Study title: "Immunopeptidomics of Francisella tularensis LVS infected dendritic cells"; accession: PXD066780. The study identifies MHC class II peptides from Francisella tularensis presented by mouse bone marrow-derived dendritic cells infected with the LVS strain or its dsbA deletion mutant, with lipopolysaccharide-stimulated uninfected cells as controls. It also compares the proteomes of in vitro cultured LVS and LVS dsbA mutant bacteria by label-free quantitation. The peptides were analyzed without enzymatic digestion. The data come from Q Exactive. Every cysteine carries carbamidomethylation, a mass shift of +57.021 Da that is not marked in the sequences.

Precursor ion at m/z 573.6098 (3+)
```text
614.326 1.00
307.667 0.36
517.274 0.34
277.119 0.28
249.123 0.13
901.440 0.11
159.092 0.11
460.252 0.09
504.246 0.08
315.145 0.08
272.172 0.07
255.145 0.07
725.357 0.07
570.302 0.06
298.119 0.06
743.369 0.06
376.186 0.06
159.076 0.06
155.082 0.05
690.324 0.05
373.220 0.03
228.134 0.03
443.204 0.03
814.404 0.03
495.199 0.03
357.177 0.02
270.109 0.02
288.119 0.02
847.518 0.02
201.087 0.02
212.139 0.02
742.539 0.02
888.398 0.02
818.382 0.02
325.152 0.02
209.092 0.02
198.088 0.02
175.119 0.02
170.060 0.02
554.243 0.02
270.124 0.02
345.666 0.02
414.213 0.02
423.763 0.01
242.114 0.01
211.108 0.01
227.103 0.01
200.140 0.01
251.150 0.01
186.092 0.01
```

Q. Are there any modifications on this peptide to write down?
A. No, nothing to report.

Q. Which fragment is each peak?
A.
175.119  y1
272.172  y2
373.220  y3
460.252  y4
517.274  y5
614.326  y6
307.667  y6++
743.369  y7
814.404  y8
901.440  y9
277.119  b2
376.186  b3
504.246  b4
690.324  b5
818.382  b6
255.145  y2-NH3
725.357  y7-H2O
249.123  a2
155.082  int PG
159.076  int SA
200.140  int VQ-CO
201.087  int AE
209.092  int EP-H2O
227.103  int EP
228.134  int VQ
242.114  int PGS
270.109  int SAE-H2O
288.119  int SAE
315.145  int QW
357.177  int EVQ
414.213  int VQW
443.204  int QWQ
159.092  immonium W

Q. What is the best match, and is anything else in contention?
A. FEVQWQSAEPGSTPR, almost certain, 99%

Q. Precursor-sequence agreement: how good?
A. The computed m/z is 573.6093; the error is therefore +0.9 ppm.

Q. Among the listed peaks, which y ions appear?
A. y1, y2, y3, y4, y5, y6, y7, y8 and y9.

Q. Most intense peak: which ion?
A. The peak at m/z 614.326 is assigned to y6, which represents the last 6 residues (PGSTPR), charge 1+.